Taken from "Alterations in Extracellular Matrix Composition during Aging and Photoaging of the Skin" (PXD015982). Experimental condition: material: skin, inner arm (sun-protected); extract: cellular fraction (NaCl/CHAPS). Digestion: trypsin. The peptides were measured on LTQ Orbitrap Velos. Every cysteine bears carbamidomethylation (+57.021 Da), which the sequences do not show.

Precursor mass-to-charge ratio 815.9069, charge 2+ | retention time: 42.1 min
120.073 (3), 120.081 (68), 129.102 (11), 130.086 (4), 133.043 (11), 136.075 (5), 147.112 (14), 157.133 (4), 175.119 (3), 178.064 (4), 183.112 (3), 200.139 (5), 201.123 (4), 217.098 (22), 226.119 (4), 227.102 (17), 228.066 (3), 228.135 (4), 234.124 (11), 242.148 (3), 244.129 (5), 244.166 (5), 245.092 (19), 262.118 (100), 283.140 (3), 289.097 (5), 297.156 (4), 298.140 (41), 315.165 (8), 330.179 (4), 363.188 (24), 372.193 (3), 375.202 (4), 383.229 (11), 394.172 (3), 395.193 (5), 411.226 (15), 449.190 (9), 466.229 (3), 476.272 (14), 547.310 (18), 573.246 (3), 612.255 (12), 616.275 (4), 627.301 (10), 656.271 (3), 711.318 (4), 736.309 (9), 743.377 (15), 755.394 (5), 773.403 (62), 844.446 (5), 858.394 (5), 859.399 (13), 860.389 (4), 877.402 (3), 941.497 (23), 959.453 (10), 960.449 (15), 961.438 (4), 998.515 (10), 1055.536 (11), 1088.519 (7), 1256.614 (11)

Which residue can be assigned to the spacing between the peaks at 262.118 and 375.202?
Gap: 113.084 | Match: leucine or isoleucine (L/I) | Residue mass: 113.084

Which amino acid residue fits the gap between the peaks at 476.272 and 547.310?
For a gap of 71.038, the match is alanine (A), with residue mass 71.037.

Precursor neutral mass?
Taking the proton mass 1.00728 off the m/z and then multiplying by 2 gives 1629.799 Da.

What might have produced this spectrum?
FNISNGGPAPEAITDK (high, 99%)

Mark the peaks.
y1 +K = 147.11 | y3 +TD = 363.19 | y4 +I = 476.27 | y5 +A = 547.31 | y7 +PE = 773.40 | y8 +A = 844.45 | y9 +P = 941.50 | y10 +G = 998.52 | y11 +G = 1055.54 | y13 +SN = 1256.61 | b2 +FN = 262.12 | b3 +I = 375.20 | y1-H2O = 129.10 | y1-NH3 = 130.09 | y2-H2O = 244.13 | y7-H2O = 755.39 | b2-NH3 = 245.09 | b6-NH3 = 616.28 | a2 = 234.12 | int(IS-H2O) = 183.11 | int(NI-CO) = 200.14 | int(IS) = 201.12 | int(GPA) = 226.12 | int(PE) = 227.10 | int(NI) = 228.14 | int(GGPA) = 283.14 | int(NIS-H2O) = 297.16 | int(APE) = 298.14 | int(NIS) = 315.17 | int(PAPE) = 395.19 | int(PEAI) = 411.23 | int(PAPEA) = 466.23 | int(PEAITD) = 627.30 | immonium F = 120.08

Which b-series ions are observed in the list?
b2 and b3.

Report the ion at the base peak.
m/z 262.118 is assigned as b2, that is, the first 2 residues (FN), charge 1+.